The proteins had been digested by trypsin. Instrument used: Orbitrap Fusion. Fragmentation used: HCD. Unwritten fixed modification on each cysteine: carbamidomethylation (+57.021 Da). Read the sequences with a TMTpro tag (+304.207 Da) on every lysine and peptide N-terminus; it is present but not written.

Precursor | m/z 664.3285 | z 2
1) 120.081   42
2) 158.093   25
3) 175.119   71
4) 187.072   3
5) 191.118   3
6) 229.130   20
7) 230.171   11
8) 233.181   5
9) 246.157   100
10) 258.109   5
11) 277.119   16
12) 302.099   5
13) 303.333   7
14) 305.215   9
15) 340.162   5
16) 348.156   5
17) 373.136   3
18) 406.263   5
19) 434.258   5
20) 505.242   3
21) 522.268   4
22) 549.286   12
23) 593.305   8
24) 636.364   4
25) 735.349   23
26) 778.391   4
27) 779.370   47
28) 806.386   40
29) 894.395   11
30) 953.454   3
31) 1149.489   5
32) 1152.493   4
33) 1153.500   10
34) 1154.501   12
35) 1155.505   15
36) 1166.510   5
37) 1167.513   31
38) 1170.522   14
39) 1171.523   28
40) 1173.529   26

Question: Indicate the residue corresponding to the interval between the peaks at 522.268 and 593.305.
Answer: It works out to 71.037, which fits alanine (A) (residue mass 71.037).

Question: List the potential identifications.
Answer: EDDAAFEAR
P(correct): 99%
Other possibilities: none in contention

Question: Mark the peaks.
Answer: 120.081 = imm F | 158.093 = y1-NH3 | 175.119 = y1 | 187.072 = int DA | 229.130 = y2-NH3 | 246.157 = y2 | 258.109 = int DAA | 277.119 = int FE | 302.099 = int DDA | 305.215 = cleaved tag | 348.156 = int AFE | 373.136 = int DDAA | 406.263 = a1 | 434.258 = b1 | 505.242 = y4-NH3 | 522.268 = y4 | 549.286 = b2 | 593.305 = y5 | 735.349 = b4 | 778.391 = a5 | 779.370 = y7 | 806.386 = b5 | 894.395 = y8 | 953.454 = b6

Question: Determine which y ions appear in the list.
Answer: y1, y2, y4, y5, y7 and y8.

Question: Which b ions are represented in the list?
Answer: b1, b2, b4, b5 and b6.